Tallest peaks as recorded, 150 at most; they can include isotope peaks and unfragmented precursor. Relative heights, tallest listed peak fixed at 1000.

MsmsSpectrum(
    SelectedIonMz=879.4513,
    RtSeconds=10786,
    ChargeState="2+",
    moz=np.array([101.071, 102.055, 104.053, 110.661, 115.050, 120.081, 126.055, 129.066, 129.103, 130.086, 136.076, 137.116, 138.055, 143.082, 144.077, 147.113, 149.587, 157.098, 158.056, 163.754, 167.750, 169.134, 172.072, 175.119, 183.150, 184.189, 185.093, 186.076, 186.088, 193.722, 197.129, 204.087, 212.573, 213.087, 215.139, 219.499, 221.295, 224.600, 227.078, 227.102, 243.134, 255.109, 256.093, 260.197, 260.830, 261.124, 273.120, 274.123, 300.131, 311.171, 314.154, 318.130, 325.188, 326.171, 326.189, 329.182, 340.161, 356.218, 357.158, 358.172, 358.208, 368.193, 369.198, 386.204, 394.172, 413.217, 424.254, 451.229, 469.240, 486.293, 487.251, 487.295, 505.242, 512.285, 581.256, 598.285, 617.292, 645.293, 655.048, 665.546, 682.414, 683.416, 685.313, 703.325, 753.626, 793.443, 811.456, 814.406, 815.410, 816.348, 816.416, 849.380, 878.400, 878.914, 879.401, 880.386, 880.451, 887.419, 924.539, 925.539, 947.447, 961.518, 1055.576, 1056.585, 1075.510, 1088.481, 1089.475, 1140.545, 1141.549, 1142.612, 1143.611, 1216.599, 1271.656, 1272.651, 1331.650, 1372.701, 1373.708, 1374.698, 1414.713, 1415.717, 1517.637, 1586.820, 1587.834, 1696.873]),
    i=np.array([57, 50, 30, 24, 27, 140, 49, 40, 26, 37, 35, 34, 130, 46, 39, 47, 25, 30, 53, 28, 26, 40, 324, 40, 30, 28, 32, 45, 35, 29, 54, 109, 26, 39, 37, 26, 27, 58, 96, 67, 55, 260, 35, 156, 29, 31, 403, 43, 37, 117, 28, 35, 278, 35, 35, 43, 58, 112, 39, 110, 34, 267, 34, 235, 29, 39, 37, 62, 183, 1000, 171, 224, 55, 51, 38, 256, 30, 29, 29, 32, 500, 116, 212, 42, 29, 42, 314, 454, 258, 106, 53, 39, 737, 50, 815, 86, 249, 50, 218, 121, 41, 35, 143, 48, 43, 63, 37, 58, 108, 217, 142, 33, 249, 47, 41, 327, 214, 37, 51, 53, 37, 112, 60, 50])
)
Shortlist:
#1 [+43.0058]-QTLTESMLEPVPELK	confident
Modified residues: carbamylation on the N-terminus
Molecular formula: C76H128N18O27S
Precursor error: -2.1 ppm
Backbone bonds with an ion: 12 of 14
Observed mass: 1756.888 Da
Fragment assignments:
101.071  imm. Q
102.055  imm. E
104.053  imm. M
129.103  y1-H2O
130.086  y1-NH3
144.077  a1
147.113  y1
169.134  internal PV-CO
172.072  b1
197.129  internal PV
215.139  internal TL
227.102  internal EP
243.134  internal LE
255.109  b2-H2O
256.093  b2-NH3
260.197  y2
273.120  b2
274.123  b2 isotope
318.130  internal TES
326.171  internal EPV
358.208  a3
368.193  b3-H2O
369.198  b3-H2O isotope
386.204  b3
469.240  b4-H2O
486.293  y4
487.251  b4
487.295  y4 isotope
598.285  b5-H2O
682.414  y6
683.416  y6 isotope
685.313  b6-H2O
703.325  b6
793.443  y7-H2O
811.456  y7
816.348  b7-H2O
924.539  y8
925.539  y8 isotope
947.447  b8
1055.576  y9
1056.585  y9 isotope
1142.612  y10
1143.611  y10 isotope
1271.656  y11
1272.651  y11 isotope
1372.701  y12
1373.708  y12 isotope
1586.820  y14
1587.834  y14 isotope

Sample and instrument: Source species: Homo sapiens. Protease used: trypsin. The experiment used HCD for fragmentation.